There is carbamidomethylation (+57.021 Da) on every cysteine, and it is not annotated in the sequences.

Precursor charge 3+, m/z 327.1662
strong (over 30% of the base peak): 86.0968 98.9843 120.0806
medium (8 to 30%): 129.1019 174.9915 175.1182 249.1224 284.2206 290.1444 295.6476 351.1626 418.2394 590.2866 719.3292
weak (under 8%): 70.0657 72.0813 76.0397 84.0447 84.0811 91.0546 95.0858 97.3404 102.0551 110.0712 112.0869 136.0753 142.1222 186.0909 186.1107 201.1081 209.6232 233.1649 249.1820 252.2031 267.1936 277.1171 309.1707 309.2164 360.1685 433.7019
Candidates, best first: {"LFEGDKDR": "high"}
Calculated mass: 978.4771 Da | Error: -0.3 ppm | Explained intensity: 71% | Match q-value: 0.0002 | Precursor neutral mass: 978.477 Da | Order not fixed by the main ion series: G4-D5
Peak annotations:
- 175.12: y1
- 290.14: y2
- 418.24: y3
- 209.62: y3^2
- 590.29: y5
- 295.65: y5^2
- 719.33: y6
- 360.17: y6^2
- 433.70: y7^2
- 201.11: y3-NH3^2
- 351.16: y6-H2O^2
- 233.16: a2
- 249.12: int(FE-CO)
- 277.12: int(FE)
- 84.04: Imm-E-H2O
- 84.08: Imm-K-NH3
- 86.10: Imm-L/I
- 102.06: Imm-E
- 112.09: Imm-R-NH3
- 120.08: Imm-F

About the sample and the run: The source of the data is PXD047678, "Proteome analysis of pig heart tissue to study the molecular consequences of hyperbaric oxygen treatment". The sample comes from Sus scrofa domesticus. Sample details: material: heart tissue (left ventricle); treatment: control (normobaric ventilation); extract: Triton X-100 insoluble pellet (myofilaments). The proteins had been digested by trypsin. Spectra were acquired by HCD fragmentation; the instrument was Q Exactive.